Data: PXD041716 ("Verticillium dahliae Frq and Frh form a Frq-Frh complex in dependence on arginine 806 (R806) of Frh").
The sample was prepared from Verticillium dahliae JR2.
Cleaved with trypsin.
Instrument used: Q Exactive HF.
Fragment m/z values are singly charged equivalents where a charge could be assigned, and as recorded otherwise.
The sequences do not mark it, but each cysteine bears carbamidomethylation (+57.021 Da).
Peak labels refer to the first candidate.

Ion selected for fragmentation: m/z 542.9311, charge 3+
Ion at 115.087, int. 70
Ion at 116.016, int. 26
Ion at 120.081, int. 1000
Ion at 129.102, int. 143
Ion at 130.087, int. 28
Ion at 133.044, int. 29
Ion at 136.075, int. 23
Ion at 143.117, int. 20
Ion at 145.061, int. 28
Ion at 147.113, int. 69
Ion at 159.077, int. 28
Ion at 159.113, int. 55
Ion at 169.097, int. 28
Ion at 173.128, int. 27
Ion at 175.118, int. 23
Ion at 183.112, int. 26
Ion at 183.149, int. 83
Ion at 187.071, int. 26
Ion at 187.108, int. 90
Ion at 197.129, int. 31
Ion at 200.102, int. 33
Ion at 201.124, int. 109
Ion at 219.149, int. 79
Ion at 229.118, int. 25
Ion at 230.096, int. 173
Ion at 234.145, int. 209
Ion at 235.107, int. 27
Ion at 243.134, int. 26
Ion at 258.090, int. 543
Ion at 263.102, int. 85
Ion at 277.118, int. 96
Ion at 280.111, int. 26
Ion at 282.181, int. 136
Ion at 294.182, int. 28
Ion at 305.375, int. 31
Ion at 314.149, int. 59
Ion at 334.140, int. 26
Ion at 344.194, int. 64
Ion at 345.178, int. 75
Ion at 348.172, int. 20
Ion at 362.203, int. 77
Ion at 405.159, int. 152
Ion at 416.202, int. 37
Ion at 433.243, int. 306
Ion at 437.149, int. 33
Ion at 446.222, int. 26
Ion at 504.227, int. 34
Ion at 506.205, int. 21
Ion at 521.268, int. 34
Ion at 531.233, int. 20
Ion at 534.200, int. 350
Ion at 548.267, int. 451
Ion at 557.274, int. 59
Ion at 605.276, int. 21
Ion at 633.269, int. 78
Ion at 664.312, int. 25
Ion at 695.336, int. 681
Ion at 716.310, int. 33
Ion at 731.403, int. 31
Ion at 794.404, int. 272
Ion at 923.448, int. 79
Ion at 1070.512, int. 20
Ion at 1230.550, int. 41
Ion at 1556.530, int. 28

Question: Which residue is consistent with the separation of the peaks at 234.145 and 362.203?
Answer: Gap of 128.058 observed, consistent with residue mass 128.059 for glutamine (Q).

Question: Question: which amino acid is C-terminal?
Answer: Lysine (K)

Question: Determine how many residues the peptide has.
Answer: Number of residues: 14.

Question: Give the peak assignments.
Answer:
147.113: y1 +K
234.145: y2 +S
362.203: y3 +Q
433.243: y4 +A
548.267: y5 +D
695.336: y6 +F
348.172: y6^2+
794.404: y7 +V
923.448: y8 +E
1070.512: y9 +F
1230.550: y10 +C
187.108: b2 +VS
557.274: b5 +IPC
129.102: y1-H2O
130.087: y1-NH3
344.194: y3-H2O
345.178: y3-NH3
169.097: b2-H2O
282.181: b3-H2O
159.113: a2
159.077: internal DA-CO
173.128: internal SI-CO
183.112: internal SI-H2O
187.071: internal DA
200.102: internal AQ
201.124: internal SI
229.118: internal EV
230.096: internal PC-CO
235.107: internal FD-CO
258.090: internal PC
263.102: internal FD
277.118: internal FE
334.140: internal FDA
405.159: internal PCF
437.149: internal CFE
534.200: internal PCFE
633.269: internal PCFEV
120.081: imm F
133.044: imm C(cam)

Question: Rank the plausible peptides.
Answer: VSIPCFEVFDAQSK
Conf.: very strong
Alternative assignments: none close

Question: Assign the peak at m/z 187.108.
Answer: At m/z 187.108: b2, corresponding to the first 2 residues (VS), charge 1+.

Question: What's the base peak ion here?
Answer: m/z 120.081 is labelled imm F, which refers to the immonium ion of phenylalanine.

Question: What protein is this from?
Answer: Transketolase (BJF96_g2608, A0A2J8FS45), residues 586 to 599.

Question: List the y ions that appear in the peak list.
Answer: y1, y2, y3, y4, y5, y6, y7, y8, y9 and y10.